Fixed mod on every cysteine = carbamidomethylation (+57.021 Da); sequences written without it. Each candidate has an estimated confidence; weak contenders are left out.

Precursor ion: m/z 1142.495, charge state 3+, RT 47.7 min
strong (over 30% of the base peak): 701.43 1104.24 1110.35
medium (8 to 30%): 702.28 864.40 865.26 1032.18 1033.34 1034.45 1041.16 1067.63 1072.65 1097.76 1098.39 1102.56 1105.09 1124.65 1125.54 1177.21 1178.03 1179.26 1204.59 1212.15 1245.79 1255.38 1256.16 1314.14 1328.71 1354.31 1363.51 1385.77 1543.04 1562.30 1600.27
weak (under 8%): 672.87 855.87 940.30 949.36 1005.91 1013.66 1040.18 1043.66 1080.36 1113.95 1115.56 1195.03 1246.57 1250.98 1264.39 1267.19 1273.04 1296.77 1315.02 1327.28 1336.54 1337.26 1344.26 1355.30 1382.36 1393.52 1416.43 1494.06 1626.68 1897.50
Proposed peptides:
1) NLNNSNLFSPVNHDSEDLAS[Phospho]PSEYPENGER, 0.85
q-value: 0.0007
Neutral mass: 3424.463 Da
Order taken from the database: N1-N3, N4-L7, S9-D17, S20-P21, S22-E23, P25-R30
Interpreted peaks:
| m/z | ion |
|---|---|
| 672.87 | y11 2+ |
| 701.43 | y6 |
| 702.28 | y6 iso1 |
| 864.40 | y7 |
| 865.26 | y7 iso1 |
| 949.36 | b17 2+ |
| 1005.91 | b18 2+ |
| 1080.36 | y9 |
| 1104.24 | y19-H2O 2+ or y29 3+ |
| 1124.65 | b21-H3PO4 2+ |
| 1255.38 | y22 2+ |
| 1296.77 | b12-H2O |
| 1314.14 | b24-H3PO4 2+ |
| 1328.71 | y23 2+ |
| 1354.31 | b24-H2O 2+ |
| 1363.51 | b24 2+ |
| 1543.04 | y27 2+ |

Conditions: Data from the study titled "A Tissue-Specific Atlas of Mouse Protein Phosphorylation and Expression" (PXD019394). organism=Mus musculus. Sample conditions: run type: fraction series; material: testis; extract: phosphopeptides, SCX-IMAC enrichment; fraction: 7. The proteins had been digested by trypsin. The spectra come from LTQ Orbitrap, and fragmentation was by CID. Low-resolution MS/MS; allow 0.5 m/z on fragment masses.